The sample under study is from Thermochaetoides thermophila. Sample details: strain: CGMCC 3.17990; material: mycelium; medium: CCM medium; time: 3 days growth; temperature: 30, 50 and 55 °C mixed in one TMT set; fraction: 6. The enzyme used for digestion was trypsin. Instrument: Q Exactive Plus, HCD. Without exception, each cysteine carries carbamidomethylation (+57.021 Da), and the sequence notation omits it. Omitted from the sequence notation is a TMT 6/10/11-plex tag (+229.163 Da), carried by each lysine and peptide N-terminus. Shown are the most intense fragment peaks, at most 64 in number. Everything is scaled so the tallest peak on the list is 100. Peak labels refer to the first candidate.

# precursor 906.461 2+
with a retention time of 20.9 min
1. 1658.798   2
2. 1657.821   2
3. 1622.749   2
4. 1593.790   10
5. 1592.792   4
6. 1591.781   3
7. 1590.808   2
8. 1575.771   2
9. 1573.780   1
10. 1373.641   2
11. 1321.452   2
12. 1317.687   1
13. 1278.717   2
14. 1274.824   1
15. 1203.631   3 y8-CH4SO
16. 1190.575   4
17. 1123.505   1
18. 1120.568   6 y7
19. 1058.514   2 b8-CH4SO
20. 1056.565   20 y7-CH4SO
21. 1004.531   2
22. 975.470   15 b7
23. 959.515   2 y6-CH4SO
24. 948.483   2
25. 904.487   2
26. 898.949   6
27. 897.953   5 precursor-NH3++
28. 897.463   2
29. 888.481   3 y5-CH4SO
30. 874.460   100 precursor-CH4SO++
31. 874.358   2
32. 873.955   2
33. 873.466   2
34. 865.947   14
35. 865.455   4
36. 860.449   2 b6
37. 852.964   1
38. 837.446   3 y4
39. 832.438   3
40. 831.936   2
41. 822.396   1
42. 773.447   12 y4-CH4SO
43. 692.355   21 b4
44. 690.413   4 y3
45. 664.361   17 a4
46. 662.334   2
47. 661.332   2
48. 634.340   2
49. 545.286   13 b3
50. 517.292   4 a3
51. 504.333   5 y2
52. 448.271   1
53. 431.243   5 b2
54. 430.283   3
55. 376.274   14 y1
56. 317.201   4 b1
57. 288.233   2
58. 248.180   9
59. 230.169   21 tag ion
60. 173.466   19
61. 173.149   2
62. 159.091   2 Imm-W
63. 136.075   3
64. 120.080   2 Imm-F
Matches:
1. SNNFPADM[Oxidation]WQK - 99%
Mods: oxidation on M8 | Calculated monoisotopic mass: 1810.9078 Da | From protein: Isovaleryl-CoA dehydrogenase-like protein (CTHT_0013310, G0S1E5) | Position in protein: 83-93 | Order taken from the database: P5-A6